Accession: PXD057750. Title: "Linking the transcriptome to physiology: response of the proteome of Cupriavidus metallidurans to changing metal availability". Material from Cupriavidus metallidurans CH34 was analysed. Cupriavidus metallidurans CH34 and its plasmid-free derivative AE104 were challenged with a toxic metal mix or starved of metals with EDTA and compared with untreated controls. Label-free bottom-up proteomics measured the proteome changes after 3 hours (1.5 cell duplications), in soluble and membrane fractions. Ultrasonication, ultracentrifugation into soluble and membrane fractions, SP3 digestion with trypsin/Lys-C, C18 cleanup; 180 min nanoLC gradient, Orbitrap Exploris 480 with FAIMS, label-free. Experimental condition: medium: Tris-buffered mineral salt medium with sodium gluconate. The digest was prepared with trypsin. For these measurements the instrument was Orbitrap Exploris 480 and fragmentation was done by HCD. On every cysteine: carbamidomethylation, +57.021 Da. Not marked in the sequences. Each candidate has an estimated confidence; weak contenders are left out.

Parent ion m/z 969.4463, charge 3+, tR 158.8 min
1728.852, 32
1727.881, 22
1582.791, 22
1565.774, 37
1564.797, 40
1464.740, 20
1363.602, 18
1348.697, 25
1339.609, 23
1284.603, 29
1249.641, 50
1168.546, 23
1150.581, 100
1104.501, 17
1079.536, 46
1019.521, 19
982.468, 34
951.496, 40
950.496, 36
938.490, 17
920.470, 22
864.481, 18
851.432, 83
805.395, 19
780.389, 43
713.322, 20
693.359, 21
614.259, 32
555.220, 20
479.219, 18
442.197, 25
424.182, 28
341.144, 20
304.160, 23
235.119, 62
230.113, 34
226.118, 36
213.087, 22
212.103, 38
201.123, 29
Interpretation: DPQTMQEDPHYTDVVAEVASFLEER - near certain, 99%
Mods: none
Calculated mass: 2905.3076 Da
Mass error: +3.3 ppm
Bond coverage: 14 of 24
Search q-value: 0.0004
Taxon: Cupriavidus metallidurans
Interpreted peaks:
internal-QT-H2O: 212.103
b_2: 213.087
internal-PQ: 226.118
internal-QT: 230.113
internal-PH: 235.119
y_2: 304.160
b_3: 341.144
b_4-H2O: 424.182
b_4: 442.197
b_5-H2O: 555.220
internal-PHYTD: 614.259
y_5: 693.359
internal-PHYTDV: 713.322
y_6: 780.389
y_7: 851.432
y_8: 950.496
y_8 isotope: 951.496
y_9: 1079.536
y_10: 1150.581
y_11: 1249.641
y_12: 1348.697
y_14: 1564.797
y_15: 1727.881